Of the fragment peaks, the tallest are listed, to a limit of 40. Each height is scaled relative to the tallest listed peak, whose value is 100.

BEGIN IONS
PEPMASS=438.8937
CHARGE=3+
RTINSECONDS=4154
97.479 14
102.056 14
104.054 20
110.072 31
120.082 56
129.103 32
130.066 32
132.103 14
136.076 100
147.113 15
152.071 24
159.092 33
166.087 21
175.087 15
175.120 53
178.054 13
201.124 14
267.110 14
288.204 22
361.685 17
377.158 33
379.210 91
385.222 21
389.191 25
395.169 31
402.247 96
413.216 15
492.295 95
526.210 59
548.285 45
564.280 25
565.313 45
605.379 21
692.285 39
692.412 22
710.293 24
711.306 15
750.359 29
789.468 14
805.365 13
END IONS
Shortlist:
1) HEQMPSILGFR | high, 99%
Formula: C58H91N17O16S
Calculated monoisotopic mass: 1313.6550 Da
Precursor mass error: +3.2 ppm
Intensity explained: 49%
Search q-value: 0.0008
Measured neutral mass: 1313.659 Da
Matched peaks: E immonium 102.056; M immonium 104.054; H immonium 110.072; F immonium 120.082; y1+ 175.120; internal SI 201.124; b2+ 267.110; b3-H2O+ 377.158; y3+ 379.210; b3+ 395.169; y4+ 492.295; b4+ 526.210; y5+ 605.379; b6-H2O+ 692.285; y6+ 692.412; b6+ 710.293; y7+ 789.468; b7-H2O+ 805.365

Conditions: Enzyme used for proteolysis: trypsin. Note that the data were acquired on Q Exactive with HCD fragmentation.